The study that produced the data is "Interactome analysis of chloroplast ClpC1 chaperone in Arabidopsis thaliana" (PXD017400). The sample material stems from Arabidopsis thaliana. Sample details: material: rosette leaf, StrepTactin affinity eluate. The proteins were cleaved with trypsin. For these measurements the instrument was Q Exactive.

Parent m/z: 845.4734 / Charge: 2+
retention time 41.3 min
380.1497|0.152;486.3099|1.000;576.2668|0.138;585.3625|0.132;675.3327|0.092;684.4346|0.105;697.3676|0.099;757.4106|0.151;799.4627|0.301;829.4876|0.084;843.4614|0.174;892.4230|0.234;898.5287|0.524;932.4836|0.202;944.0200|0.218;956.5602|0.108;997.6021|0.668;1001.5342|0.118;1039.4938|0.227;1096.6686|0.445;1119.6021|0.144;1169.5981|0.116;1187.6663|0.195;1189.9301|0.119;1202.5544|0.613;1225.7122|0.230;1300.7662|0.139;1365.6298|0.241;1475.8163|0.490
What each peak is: y9 (997.6021), y8 (898.5287), y13 (1475.8163), y10 (1096.6686), y7 (799.4627), y11 (1225.7122), internal SYE (380.1497), b5-H2O (576.2668), y5 (585.3625), y6 (684.4346)
Ranking:
#1 TLSYEVVVDVVPELK | 99%
PTMs: none
Elemental formula: C78H128N16O25
Bonds covered: 8 of 14
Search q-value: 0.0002